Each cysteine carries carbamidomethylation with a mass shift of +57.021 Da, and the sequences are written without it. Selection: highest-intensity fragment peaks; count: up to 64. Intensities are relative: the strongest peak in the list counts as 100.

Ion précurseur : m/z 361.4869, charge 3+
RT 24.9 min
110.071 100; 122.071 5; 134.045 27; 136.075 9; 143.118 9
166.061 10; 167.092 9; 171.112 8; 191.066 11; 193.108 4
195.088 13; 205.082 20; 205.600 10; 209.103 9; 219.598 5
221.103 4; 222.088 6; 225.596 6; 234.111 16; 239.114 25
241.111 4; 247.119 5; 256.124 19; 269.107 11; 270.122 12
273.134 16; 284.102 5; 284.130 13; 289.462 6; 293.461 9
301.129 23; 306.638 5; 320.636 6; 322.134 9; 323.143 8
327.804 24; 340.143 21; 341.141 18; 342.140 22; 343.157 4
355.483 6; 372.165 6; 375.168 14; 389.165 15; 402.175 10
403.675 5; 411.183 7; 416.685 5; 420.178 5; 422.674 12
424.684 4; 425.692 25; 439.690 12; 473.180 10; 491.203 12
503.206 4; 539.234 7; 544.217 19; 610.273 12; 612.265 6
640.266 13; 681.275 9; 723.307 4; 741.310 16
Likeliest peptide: THYHAMHAD (99%)
PTMs: none | Monoisotopic mass: 1081.4400 Da | Error: -1.0 ppm | Bonds covered: 8 of 8 | Taxon: Homo sapiens | Order taken from the database: none
Fragment annotation:
110.071 100 "imm H"; 122.071 5 "unassigned"; 134.045 27 "y1"; 136.075 9 "imm Y"; 143.118 9 "unassigned"
166.061 10 "unassigned"; 167.092 9 "unassigned"; 171.112 8 "unassigned"; 191.066 11 "unassigned"; 193.108 4 "unassigned"
195.088 13 "unassigned"; 205.082 20 "y2"; 205.600 10 "unassigned"; 209.103 9 "internal-HA"; 219.598 5 "unassigned"
221.103 4 "b2-H2O"; 222.088 6 "unassigned"; 225.596 6 "unassigned"; 234.111 16 "unassigned"; 239.114 25 "b2"
241.111 4 "internal-MH-CO"; 247.119 5 "unassigned"; 256.124 19 "unassigned"; 269.107 11 "internal-MH"; 270.122 12 "b4 2+"
273.134 16 "internal-HY-CO"; 284.102 5 "unassigned"; 284.130 13 "unassigned"; 289.462 6 "unassigned"; 293.461 9 "unassigned"
301.129 23 "internal-HY"; 306.638 5 "unassigned"; 320.636 6 "unassigned"; 322.134 9 "unassigned"; 323.143 8 "unassigned"
327.804 24 "y8 3+"; 340.143 21 "internal-HAM"; 341.141 18 "y6 2+"; 342.140 22 "y3"; 343.157 4 "unassigned"
355.483 6 "p-H2O 3+"; 372.165 6 "internal-YHA"; 375.168 14 "unassigned"; 389.165 15 "unassigned"; 402.175 10 "b3"
403.675 5 "unassigned"; 411.183 7 "internal-AMHA"; 416.685 5 "unassigned"; 420.178 5 "unassigned"; 422.674 12 "y7 2+"
424.684 4 "unassigned"; 425.692 25 "unassigned"; 439.690 12 "b7 2+"; 473.180 10 "y4"; 491.203 12 "y8 2+"
503.206 4 "internal-YHAM"; 539.234 7 "b4"; 544.217 19 "y5"; 610.273 12 "b5"; 612.265 6 "unassigned"
640.266 13 "unassigned"; 681.275 9 "y6"; 723.307 4 "b6-H2O"; 741.310 16 "b6"

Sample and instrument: The analysed material came from Homo sapiens. For these spectra the fragmentation method was HCD.